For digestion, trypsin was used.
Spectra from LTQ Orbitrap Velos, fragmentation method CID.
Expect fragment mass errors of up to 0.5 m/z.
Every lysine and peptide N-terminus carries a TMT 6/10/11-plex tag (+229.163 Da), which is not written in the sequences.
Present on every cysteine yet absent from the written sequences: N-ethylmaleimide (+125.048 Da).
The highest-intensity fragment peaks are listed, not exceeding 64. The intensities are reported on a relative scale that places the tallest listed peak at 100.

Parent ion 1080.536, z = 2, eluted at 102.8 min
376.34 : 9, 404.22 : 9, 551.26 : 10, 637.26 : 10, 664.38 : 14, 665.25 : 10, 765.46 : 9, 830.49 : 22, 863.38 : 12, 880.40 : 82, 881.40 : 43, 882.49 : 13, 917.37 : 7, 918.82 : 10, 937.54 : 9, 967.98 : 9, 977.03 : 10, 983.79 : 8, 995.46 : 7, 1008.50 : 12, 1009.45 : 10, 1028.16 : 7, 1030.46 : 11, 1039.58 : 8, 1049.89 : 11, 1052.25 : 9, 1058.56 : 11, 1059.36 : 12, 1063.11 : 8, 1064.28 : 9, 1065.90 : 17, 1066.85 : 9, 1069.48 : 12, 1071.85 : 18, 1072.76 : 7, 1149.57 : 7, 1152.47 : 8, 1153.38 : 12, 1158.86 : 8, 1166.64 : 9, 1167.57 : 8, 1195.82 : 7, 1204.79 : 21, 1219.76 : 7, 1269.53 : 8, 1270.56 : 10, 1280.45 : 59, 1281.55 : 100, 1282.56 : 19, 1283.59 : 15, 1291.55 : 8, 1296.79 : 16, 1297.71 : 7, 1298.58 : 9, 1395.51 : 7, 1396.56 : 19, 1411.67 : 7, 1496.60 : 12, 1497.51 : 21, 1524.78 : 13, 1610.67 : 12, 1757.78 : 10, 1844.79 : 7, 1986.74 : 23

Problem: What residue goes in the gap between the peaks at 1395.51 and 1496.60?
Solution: Gap 101.09: threonine (T), residue mass 101.05.

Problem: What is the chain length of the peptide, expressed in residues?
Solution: It contains 18 residues.

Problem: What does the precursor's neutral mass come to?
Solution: Multiplying (m/z − 1.00728) by 2 gives a neutral mass of 2159.057 Da.

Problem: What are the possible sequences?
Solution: SSFLTDGASAMLIMSEDR
Est. probability: 0.99

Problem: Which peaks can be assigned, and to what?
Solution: y5 (637.26); y7 (863.38); y10 (1152.47); y12 (1280.45); y13 (1395.51); y14 (1496.60); b2 (404.22); b3 (551.26); b4 (664.38); b5 (765.46); b6 (880.40); b7 (937.54); b8 (1008.50); b10 (1166.64); b10-NH3 (1149.57); b6+i (881.40); b8+i (1009.45); b10+i (1167.57)

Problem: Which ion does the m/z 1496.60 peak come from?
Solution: The ion y14 accounts for m/z 1496.60: the last 14 residues (TDGASAMLIMSEDR), charge 1+.

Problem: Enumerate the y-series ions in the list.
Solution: y5, y7, y10, y12, y13 and y14.

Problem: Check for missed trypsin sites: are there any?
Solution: Missed sites: 0.